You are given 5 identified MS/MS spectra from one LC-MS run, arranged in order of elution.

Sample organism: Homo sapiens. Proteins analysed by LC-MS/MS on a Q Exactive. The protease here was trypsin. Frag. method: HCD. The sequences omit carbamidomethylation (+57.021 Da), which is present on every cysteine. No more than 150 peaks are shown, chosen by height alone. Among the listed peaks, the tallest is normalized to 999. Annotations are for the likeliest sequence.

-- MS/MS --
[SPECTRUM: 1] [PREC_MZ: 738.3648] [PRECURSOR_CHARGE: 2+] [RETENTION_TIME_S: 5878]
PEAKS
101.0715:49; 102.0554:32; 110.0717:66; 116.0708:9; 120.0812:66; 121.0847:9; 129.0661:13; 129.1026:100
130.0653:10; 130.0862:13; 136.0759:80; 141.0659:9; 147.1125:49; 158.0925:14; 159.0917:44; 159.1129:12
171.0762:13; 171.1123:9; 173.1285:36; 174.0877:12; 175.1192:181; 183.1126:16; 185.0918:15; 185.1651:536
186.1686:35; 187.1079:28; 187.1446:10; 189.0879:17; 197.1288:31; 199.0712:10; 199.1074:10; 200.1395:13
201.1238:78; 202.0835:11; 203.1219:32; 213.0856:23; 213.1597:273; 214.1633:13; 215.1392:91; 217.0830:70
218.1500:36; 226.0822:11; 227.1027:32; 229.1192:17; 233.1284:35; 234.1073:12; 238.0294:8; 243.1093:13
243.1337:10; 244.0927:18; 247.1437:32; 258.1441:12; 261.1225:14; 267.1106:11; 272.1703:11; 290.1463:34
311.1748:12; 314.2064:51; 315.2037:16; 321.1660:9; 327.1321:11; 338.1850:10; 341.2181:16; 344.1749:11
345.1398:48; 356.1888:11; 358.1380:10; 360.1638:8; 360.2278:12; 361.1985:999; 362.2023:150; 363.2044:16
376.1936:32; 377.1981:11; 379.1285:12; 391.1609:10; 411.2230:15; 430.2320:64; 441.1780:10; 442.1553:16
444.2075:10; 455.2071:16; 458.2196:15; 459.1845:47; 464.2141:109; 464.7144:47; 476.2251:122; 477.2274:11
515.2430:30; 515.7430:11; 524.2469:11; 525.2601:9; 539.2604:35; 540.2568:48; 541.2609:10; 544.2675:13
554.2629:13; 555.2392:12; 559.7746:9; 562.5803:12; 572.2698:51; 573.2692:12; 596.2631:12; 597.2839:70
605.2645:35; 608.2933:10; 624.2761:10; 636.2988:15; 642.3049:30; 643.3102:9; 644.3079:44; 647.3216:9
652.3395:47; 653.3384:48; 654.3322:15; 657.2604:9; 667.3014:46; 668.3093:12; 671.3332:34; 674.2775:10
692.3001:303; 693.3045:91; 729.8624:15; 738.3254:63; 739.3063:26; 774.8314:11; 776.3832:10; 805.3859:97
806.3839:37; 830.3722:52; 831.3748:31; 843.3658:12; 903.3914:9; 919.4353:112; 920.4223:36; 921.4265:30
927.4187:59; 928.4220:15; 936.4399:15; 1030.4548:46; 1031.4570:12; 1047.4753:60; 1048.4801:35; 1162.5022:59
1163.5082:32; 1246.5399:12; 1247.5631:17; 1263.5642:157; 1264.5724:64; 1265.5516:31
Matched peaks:
ion	m/z
y1 +R	175.1192
y2 +W	361.1985
y3 +N(deam)	476.2251
y4 +E	605.2645
y5 +S	692.3001
y6 +I	805.3859
y7 +N	919.4353
y8 +Q	1047.4753
y8++	524.2469
y9 +D	1162.5022
y10 +T	1263.5642
b2 +LV	213.1597
b3 +T	314.2064
b6 +DQN	671.3332
y1-NH3	158.0925
y2-NH3	344.1749
y5-H2O	674.2775
y8-NH3	1030.4548
y8-H2O++	515.2430
y10-NH3	1246.5399
b4-H2O	411.2230
b5-NH3	540.2568
a2	185.1651
int(VT-CO)	173.1285
int(VT-H2O)	183.1126
int(TD-CO)	189.0879
int(TD-H2O)	199.0712
int(VT)	201.1238
int(TD)	217.0830
int(QN)	243.1093
int(DQ)	244.0927
int(TDQ-H2O)	327.1321
int(TDQ)	345.1398
int(DQN)	358.1380
int(VTDQ)	444.2075
int(TDQN)	459.1845
imm Q	101.0715
imm E	102.0554
imm W	159.0917
a2 M+1	186.1686
b2 M+1	214.1633
y2 M+1	362.2023
y2 M+2	363.2044
y3 M+1	477.2274
y8-H2O++ M+1	515.7430
b5-NH3 M+1	541.2609
y5 M+1	693.3045
y6 M+1	806.3839
y8-NH3 M+1	1031.4570
y8 M+1	1048.4801
y9 M+1	1163.5082
y10 M+1	1264.5724
What it could be:
- LVTDQNISEN(deam)WR (prob. 0.99)
Formula: C63H98N18O23

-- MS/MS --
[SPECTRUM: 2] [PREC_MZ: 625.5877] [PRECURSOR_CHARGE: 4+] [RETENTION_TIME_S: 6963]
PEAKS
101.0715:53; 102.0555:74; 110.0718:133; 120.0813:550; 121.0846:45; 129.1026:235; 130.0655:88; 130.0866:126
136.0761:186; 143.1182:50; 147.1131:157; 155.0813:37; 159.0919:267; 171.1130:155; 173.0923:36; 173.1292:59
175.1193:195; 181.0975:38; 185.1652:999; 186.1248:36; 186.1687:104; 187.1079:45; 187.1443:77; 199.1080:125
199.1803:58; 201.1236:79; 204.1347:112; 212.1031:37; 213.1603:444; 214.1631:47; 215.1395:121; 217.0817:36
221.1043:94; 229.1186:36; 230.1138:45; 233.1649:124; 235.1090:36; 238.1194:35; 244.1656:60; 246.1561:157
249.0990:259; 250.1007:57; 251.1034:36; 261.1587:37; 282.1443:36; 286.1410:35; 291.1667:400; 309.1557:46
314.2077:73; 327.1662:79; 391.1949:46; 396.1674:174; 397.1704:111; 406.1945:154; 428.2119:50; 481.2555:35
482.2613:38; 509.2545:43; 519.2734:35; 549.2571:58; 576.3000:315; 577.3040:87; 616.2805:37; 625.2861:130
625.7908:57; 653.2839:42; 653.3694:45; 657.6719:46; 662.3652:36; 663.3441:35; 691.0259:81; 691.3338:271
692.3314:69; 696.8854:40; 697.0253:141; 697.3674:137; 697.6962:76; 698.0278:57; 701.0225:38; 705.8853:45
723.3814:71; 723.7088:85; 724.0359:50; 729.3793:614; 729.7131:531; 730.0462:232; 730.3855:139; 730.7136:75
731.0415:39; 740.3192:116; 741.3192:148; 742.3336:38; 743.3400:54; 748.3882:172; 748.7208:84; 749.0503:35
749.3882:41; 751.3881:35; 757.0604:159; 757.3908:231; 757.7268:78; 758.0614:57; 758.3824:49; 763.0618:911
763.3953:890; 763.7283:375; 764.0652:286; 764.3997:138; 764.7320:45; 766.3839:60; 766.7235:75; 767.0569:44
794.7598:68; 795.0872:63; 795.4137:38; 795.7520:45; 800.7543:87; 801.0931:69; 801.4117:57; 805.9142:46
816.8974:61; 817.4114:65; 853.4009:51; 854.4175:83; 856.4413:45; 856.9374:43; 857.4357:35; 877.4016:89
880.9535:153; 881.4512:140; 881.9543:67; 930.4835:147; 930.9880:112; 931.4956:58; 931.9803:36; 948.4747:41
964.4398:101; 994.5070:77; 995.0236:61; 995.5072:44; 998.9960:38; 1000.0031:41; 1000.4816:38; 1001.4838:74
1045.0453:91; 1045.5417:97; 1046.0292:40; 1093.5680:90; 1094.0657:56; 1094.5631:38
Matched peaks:
ion	m/z
y1 +K	147.1131
y2 +G	204.1347
y3 +S	291.1667
y4 +D	406.1945
y5 +L	519.2734
y6 +G	576.3000
y7 +D	691.3338
y8 +W	877.4016
y9 +S	964.4398
y15++	816.8974
y16++ +K	880.9535
y17++ +V	930.4835
y18++ +Q	994.5070
y18+++	663.3441
y19++ +T	1045.0453
y19+++	697.0253
y20++ +P	1093.5680
y20+++	729.3793
y21+++ +T	763.0618
y22+++ +L	800.7543
b2 +VL	213.1603
b3 +T	314.2077
y1-H2O	129.1026
y1-NH3	130.0866
y2-H2O	186.1248
y2-NH3	187.1079
a2	185.1652
int(GL-CO)	143.1182
int(GL)	171.1130
int(SI-CO)	173.1292
int(TP-H2O)	181.0975
int(LT-CO)	187.1443
int(TP)	199.1080
int(SI)	201.1236
int(TQ-H2O)	212.1031
int(LT)	215.1395
int(LD)	229.1186
int(TQ)	230.1138
int(PTS)	286.1410
int(PTQ-H2O)	309.1557
int(PTQ)	327.1662
int(TPTQ)	428.2119
imm Q	101.0715
imm W	159.0919
a2 M+1	186.1687
b2 M+1	214.1631
y6 M+1	577.3040
y7 M+1	692.3314
y20+++ M+1	729.7131
y20+++ M+2	730.0462
y20+++ M+3	730.3855
y21+++ M+1	763.3953
y21+++ M+2	763.7283
y21+++ M+3	764.0652
y22+++ M+1	801.0931
y16++ M+1	881.4512
y16++ M+2	881.9543
y17++ M+1	930.9880
y17++ M+2	931.4956
y19++ M+1	1045.5417
y20++ M+1	1094.0657
y20++ M+2	1094.5631
What it could be:
- VLTPTQVKNRPTSISWDGLDSGK (prob. 0.99)
Formula: C109H179N31O36

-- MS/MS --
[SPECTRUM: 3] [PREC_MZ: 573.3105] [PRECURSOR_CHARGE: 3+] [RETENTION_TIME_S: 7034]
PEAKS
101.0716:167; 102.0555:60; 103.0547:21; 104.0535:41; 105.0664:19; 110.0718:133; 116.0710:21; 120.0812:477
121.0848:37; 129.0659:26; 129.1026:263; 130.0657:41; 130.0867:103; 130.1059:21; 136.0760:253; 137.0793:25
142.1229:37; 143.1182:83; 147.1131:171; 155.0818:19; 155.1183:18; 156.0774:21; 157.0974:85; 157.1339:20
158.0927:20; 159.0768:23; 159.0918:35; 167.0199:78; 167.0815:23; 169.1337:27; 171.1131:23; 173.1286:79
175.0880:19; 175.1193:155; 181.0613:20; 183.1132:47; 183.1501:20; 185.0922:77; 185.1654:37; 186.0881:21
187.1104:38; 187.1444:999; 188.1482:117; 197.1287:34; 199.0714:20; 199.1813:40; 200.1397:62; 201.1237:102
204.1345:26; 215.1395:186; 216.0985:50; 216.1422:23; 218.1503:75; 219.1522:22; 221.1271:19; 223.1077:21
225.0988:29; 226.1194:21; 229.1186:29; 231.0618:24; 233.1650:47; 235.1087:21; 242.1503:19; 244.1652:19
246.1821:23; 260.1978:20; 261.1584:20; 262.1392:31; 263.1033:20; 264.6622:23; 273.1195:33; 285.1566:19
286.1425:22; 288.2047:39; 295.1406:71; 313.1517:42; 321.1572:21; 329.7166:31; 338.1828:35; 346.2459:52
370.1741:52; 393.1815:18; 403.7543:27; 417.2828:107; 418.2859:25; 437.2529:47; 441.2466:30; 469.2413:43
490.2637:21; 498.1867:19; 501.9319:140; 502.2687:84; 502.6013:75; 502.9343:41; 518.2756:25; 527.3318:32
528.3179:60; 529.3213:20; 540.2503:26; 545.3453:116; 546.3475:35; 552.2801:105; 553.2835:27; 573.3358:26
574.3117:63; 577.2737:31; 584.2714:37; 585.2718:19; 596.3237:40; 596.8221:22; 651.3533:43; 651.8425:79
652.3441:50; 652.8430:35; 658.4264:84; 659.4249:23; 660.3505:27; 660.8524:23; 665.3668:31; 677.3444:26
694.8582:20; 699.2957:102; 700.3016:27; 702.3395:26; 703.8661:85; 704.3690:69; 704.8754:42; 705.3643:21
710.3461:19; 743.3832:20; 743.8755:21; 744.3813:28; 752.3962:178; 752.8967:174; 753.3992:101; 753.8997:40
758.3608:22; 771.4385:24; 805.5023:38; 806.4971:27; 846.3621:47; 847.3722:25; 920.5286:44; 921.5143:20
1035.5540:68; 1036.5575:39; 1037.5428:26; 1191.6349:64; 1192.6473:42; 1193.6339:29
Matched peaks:
ion	m/z
y1 +K	147.1131
y2 +A	218.1503
y3 +K	346.2459
y4 +A	417.2828
y5 +Q	545.3453
y6 +L	658.4264
y6++	329.7166
y7 +F	805.5023
y8 +D	920.5286
y9 +D	1035.5540
y9++	518.2756
y11 +GV	1191.6349
y11++	596.3237
y12++ +Q	660.3505
y13++ +S	703.8661
y14++ +P	752.3962
y14+++	501.9319
b2 +TL	215.1395
y1-H2O	129.1026
y1-NH3	130.0867
y2-H2O	200.1397
y2-NH3	201.1237
y5-NH3	528.3179
y5-NH3++	264.6622
y12-H2O++	651.3533
y12-NH3++	651.8425
y13-H2O++	694.8582
y14-H2O++	743.3832
y14-NH3++	743.8755
b2-H2O	197.1287
b7-H2O	665.3668
a2	187.1444
int(GV)	157.0974
int(QG-CO)	158.0927
int(PS-H2O)	167.0815
int(PS)	185.0922
int(QG)	186.0881
int(SQ)	216.0985
int(DD)	231.0618
int(FL-CO)	233.1650
int(DF-CO)	235.1087
int(LQ)	242.1503
int(FL)	261.1584
int(DF)	263.1033
int(SQG)	273.1195
int(QGV)	285.1566
int(PSQ-H2O)	295.1406
int(PSQ)	313.1517
int(PSQG)	370.1741
int(PSQGV)	469.2413
int(PSQGVD)	584.2714
imm Q	101.0716
imm F	120.0812
imm F M+1	121.0848
y1-H2O M+1	130.1059
a2 M+1	188.1482
b2 M+1	216.1422
y2 M+1	219.1522
y4 M+1	418.2859
y14+++ M+1	502.2687
y14+++ M+2	502.6013
y14+++ M+3	502.9343
y5-NH3 M+1	529.3213
y5 M+1	546.3475
int(PSQGVD) M+1	585.2718
y11++ M+1	596.8221
y12-NH3++ M+1	652.3441
y12-NH3++ M+2	652.8430
y6 M+1	659.4249
y12++ M+1	660.8524
y13++ M+1	704.3690
y13++ M+2	704.8754
y14-NH3++ M+1	744.3813
y14++ M+1	752.8967
y14++ M+2	753.3992
y14++ M+3	753.8997
y9 M+1	1036.5575
y11 M+1	1192.6473
What it could be:
- TLPSQGVDDFLQAKAK (prob. 0.99)
Formula: C76H124N20O25

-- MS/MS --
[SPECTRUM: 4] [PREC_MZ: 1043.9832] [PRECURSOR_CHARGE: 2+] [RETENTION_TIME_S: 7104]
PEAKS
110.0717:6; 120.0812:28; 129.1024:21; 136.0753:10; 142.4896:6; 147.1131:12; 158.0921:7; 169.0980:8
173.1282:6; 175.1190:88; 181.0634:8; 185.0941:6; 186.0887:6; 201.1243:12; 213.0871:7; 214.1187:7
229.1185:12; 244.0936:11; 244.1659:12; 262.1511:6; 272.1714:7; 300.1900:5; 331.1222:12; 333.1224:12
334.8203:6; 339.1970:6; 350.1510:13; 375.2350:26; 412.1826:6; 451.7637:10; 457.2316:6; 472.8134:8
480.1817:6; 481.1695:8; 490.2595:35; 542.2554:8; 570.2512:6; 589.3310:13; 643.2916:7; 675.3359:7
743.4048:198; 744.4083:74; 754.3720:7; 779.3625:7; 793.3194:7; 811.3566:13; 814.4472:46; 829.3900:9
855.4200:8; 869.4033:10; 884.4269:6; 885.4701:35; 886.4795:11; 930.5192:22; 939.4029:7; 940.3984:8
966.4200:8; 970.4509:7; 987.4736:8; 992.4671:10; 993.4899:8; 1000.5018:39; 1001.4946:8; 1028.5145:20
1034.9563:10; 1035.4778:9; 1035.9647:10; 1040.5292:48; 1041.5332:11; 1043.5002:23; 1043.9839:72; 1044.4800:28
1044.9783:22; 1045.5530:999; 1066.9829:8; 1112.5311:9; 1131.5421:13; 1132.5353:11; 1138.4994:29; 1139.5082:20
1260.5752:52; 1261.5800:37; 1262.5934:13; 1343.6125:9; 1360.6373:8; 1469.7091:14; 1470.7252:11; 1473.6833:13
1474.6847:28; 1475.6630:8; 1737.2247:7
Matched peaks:
ion	m/z
y1 +R	175.1190
y2 +S	262.1511
y3 +L	375.2350
y4 +D	490.2595
y5 +V	589.3310
y7 +PG	743.4048
y8 +A	814.4472
y9 +A	885.4701
y10 +D	1000.5018
y11 +M	1131.5421
y12 +E	1260.5752
y14 +N(deam)V	1474.6847
b2 +GQ	186.0887
b10-NH3	939.4029
a2	158.0921
precursor-NH3++	1035.4778
precursor++	1043.9839
int(AP)	169.0980
int(LS-CO)	173.1282
int(LS)	201.1243
int(VGG)	214.1187
int(VE)	229.1185
y7 M+1	744.4083
y9 M+1	886.4795
precursor++ M+1	1044.4800
precursor++ M+2	1044.9783
y12 M+1	1261.5800
y12 M+2	1262.5934
What it could be:
- GQVGGDVN(deam)VEMDAAPGVDLSR (prob. 0.90)
Formula: C85H139N25O34S

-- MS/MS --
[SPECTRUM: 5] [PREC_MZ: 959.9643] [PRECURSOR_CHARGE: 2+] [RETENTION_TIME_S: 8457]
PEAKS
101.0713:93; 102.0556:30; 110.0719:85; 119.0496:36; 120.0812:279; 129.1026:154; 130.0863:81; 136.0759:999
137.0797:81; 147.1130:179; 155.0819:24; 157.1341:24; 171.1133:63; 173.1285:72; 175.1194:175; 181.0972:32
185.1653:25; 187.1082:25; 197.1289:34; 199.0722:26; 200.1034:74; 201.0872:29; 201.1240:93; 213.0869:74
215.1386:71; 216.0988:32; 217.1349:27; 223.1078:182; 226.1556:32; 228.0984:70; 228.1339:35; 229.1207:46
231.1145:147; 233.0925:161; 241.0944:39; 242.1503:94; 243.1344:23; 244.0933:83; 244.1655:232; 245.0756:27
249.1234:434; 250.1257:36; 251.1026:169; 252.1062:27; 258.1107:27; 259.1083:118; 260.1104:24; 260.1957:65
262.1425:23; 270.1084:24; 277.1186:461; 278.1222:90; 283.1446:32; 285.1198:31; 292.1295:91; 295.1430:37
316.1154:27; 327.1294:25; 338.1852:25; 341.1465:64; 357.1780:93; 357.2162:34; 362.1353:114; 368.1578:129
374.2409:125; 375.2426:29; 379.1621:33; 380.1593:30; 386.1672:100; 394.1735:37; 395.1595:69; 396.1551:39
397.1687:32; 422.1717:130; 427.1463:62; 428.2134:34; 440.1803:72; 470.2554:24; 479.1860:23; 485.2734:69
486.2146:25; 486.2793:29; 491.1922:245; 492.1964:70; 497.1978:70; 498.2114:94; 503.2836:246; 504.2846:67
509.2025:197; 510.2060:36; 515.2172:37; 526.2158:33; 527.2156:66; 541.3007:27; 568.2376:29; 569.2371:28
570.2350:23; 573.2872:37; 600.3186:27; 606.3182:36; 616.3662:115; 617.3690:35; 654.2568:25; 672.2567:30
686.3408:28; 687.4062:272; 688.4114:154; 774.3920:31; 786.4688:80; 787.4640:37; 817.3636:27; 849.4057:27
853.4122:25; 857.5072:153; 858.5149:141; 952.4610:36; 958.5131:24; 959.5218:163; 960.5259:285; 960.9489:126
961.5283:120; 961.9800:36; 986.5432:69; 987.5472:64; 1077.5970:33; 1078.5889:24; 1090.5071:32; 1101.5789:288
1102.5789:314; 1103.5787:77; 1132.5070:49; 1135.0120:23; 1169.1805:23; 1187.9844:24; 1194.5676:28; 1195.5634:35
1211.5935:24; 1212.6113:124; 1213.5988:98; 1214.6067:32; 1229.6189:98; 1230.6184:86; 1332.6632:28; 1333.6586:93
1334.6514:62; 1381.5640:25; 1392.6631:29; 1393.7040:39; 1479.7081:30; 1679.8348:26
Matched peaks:
ion	m/z
y1 +K	147.1130
y2 +I	260.1957
y3 +N	374.2409
y4 +E	503.2836
y5 +I	616.3662
y6 +A	687.4062
y7 +V	786.4688
y8 +A	857.5072
y9 +E	986.5432
y10 +N(deam)	1101.5789
y11 +Q	1229.6189
y13 +SY	1479.7081
b2 +EF	277.1186
b3 +Y	440.1803
b4 +S	527.2156
y1-H2O	129.1026
y1-NH3	130.0863
y3-NH3	357.2162
y4-H2O	485.2734
y11-NH3	1212.6113
y11-H2O++	606.3182
b2-H2O	259.1083
b3-H2O	422.1717
b4-H2O	509.2025
b5-H2O	672.2567
a1	102.0556
a2	249.1234
int(AV)	171.1133
int(EA)	201.0872
int(IE-CO)	215.1386
int(QN(deam)-CO)	216.0988
int(YS-CO)	223.1078
int(NI)	228.1339
int(YS-H2O)	233.0925
int(AVA)	242.1503
int(IE)	243.1344
int(QN(deam))	244.0933
int(N(deam)E)	245.0756
int(YS)	251.1026
int(YQ)	292.1295
int(N(deam)EA)	316.1154
int(IEN)	357.1780
int(SYQ)	379.1621
int(AIEN)	428.2134
imm Q	101.0713
imm F	120.0812
imm Y	136.0759
imm Y M+1	137.0797
a2 M+1	250.1257
int(YS) M+1	252.1062
b2-H2O M+1	260.1104
b2 M+1	278.1222
y3 M+1	375.2426
y4-H2O M+1	486.2793
y4 M+1	504.2846
b4-H2O M+1	510.2060
y5 M+1	617.3690
y6 M+1	688.4114
y8 M+1	858.5149
y9 M+1	987.5472
y10 M+1	1102.5789
y10 M+2	1103.5787
y11 M+1	1230.6184
What it could be:
- EFYSYQN(deam)EAVAIENIK (prob. 0.99)
Formula: C87H127N19O30